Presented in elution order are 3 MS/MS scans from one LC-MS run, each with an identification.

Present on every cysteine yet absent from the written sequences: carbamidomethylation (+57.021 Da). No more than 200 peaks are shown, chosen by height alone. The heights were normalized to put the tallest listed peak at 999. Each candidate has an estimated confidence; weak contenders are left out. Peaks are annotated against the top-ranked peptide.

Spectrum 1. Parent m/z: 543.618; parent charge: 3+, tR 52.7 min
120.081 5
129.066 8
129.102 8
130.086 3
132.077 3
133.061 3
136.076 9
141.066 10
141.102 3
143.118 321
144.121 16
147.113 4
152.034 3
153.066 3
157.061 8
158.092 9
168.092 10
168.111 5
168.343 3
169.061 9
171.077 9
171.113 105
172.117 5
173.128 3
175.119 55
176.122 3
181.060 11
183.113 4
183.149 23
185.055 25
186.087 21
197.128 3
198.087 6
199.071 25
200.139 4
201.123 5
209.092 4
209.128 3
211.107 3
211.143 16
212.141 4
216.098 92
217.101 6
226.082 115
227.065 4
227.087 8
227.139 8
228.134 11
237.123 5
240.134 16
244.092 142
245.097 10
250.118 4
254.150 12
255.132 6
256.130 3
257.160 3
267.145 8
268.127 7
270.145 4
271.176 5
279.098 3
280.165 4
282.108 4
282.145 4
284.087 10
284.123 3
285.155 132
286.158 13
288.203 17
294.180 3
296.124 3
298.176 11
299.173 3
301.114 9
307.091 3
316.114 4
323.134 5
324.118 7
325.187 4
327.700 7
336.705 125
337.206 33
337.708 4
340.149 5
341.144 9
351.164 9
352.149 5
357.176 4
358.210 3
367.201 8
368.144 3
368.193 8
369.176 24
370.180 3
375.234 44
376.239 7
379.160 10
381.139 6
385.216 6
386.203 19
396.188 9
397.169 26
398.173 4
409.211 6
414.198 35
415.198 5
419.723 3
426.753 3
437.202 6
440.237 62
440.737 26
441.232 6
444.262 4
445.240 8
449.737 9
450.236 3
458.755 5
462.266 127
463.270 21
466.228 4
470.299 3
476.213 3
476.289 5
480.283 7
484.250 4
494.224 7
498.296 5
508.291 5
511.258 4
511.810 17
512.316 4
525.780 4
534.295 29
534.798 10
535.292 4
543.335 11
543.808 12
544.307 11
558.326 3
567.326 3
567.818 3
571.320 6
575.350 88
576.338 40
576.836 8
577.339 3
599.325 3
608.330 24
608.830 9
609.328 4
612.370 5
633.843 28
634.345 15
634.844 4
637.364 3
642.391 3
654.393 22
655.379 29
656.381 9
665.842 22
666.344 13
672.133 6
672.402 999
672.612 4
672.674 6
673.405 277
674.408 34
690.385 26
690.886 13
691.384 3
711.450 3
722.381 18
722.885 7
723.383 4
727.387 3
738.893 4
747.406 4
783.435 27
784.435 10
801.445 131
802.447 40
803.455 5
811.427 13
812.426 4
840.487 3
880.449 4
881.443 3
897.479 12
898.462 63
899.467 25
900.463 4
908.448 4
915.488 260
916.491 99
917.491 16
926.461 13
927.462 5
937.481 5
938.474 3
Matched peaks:
- a2+, 158.092
- b2-NH3+, 169.061
- y1+, 175.119
- y1+ isotope, 176.122
- b2+, 186.087
- a3+, 271.176
- b3-NH3+, 282.145
- b3+, 299.173
- a4+, 386.203
- b4-H2O+, 396.188
- b4-NH3+, 397.169
- b4-NH3+ isotope, 398.173
- b4+, 414.198
- b4+ isotope, 415.198
- y7-CH4SO++, 426.753
- y7++, 458.755
- y8-CH4SO++, 476.289
- y4-CH4SO+, 484.250
- y8++, 508.291
- y9-NH3++, 535.292
- y10-H2O++, 599.325
- y10++, 608.330
- y10++ isotope, 608.830
- y10++ 2nd isotope, 609.328
- y11-CH4SO++, 633.843
- y11-CH4SO++ isotope, 634.345
- y11-CH4SO++ 2nd isotope, 634.844
- y11++, 665.842
- y11++ isotope, 666.344
- y12-CH4SO++, 690.385
- y12-CH4SO++ isotope, 690.886
- y12-CH4SO++ 2nd isotope, 691.384
- y12++, 722.381
- y12++ isotope, 722.885
- y12++ 2nd isotope, 723.383
Proposed peptides:
1) ANLDEAVVLRPM[Oxidation]ER [fairly high]

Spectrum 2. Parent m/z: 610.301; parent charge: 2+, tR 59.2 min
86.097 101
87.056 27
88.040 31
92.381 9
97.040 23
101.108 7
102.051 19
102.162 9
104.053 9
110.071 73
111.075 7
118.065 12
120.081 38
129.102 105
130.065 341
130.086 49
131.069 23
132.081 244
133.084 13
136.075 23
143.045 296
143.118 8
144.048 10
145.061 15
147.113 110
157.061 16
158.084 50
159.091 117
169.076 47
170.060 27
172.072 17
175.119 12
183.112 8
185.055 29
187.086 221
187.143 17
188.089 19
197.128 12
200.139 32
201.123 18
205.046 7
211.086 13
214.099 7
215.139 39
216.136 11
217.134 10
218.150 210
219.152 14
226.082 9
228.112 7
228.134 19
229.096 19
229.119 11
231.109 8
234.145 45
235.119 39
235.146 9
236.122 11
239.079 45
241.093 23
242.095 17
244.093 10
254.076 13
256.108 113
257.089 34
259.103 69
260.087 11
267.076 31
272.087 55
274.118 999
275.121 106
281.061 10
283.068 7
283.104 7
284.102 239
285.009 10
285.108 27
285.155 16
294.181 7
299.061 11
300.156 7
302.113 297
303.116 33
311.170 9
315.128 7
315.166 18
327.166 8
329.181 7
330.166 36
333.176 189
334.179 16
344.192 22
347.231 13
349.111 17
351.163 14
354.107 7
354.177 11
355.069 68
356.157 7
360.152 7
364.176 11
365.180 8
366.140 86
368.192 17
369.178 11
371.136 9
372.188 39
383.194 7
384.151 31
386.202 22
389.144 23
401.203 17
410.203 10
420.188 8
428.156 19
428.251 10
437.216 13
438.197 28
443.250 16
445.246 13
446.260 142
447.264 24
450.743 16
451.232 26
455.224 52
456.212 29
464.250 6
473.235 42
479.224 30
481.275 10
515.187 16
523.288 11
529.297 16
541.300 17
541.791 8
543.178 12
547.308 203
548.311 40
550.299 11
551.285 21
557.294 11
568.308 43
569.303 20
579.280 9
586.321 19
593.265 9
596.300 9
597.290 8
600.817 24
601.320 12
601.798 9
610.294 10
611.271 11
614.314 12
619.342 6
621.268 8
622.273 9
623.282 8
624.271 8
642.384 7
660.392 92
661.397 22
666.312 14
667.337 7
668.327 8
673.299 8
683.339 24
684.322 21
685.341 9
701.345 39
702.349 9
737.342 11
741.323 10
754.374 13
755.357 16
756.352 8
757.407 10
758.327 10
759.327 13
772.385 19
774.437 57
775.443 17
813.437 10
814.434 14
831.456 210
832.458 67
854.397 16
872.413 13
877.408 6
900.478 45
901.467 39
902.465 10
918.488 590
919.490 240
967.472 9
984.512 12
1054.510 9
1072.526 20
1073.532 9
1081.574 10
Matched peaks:
- imm. L/I, 86.097
- imm. N, 87.056
- a1+, 88.040
- imm. K, 101.108
- y1-H2O+, 129.102
- y1-NH3+, 130.086
- SG internal, 145.061
- y1+, 147.113
- imm. W, 159.091
- GN internal, 172.072
- LT-CO internal, 187.143
- LT-H2O internal, 197.128
- y2-H2O+, 200.139
- y2-NH3+, 201.123
- LT internal, 215.139
- y2+, 218.150
- y2+ isotope, 219.152
- NL internal, 228.134
- LD internal, 229.119
- SGN-H2O internal, 241.093
- SGN internal, 259.103
- a2+, 274.118
- a2+ isotope, 275.121
- b2-H2O+, 284.102
- b2-H2O+ isotope, 285.108
- GNL internal, 285.155
- LDA internal, 300.156
- b2+, 302.113
- b2+ isotope, 303.116
- NLT-H2O internal, 311.170
- y3-H2O+, 315.166
- NLT internal, 329.181
- TLD internal, 330.166
- y3+, 333.176
- y3+ isotope, 334.179
- b3-H2O+, 371.136
- SGNL internal, 372.188
- GNLT internal, 386.202
- b3+, 389.144
- TLDA internal, 401.203
- b4-H2O+, 428.156
- y4-H2O+, 428.251
- LTLD internal, 443.250
- y4+, 446.260
- y4+ isotope, 447.264
- y9-H2O++, 450.743
- y9-NH3++, 451.232
- y5-H2O+, 529.297
- b5-NH3+, 543.178
- y5+, 547.308
- y5+ isotope, 548.311
- y6-H2O+, 642.384
- y6+, 660.392
- y6+ isotope, 661.397
- b6+, 673.299
- y7-NH3+, 757.407
- y7+, 774.437
- y7+ isotope, 775.443
- y8-H2O+, 813.437
- y8-NH3+, 814.434
- y8+, 831.456
- y8+ isotope, 832.458
- y9-H2O+, 900.478
- y9-NH3+, 901.467
- y9-NH3+ isotope, 902.465
- y9+, 918.488
- y9+ isotope, 919.490
Proposed peptides:
1) DWSGNLTLDAK [high]

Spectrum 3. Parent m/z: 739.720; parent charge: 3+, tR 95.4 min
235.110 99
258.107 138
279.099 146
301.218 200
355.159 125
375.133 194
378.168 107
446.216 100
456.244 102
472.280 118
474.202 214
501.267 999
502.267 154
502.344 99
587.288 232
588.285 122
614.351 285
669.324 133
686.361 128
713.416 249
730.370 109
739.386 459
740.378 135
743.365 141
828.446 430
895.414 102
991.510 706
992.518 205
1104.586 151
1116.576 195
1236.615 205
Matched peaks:
- GEA internal, 258.107
- YD internal, 279.099
- PEGA internal, 355.159
- b3+, 375.133
- YDV internal, 378.168
- ENVI internal, 456.244
- b4+, 474.202
- y5+, 501.267
- y5+ isotope, 502.267
- b5+, 587.288
- y6+, 614.351
- b6-NH3+, 669.324
- b6+, 686.361
- y7+, 713.416
- y8+, 828.446
- y9+, 991.510
- y9+ isotope, 992.518
- y10+, 1104.586
Proposed peptides:
1) MENVIVGLGEALYDVLPEGAK [high]

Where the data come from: Organism(s): Segatella baroniae B14. Prevotella bryantii B14 was grown anaerobically with or without monensin (ethanol vehicle control) and sampled over 72 h for label-free proteomics. The design compares monensin-treated and control cultures across time points, with triplicate cultures. Conditions of this sample: strain: B14; material: cells; medium: M2-B. Proteolysis was carried out with trypsin. Fragment spectra were generated by HCD and measured on Q Exactive HF.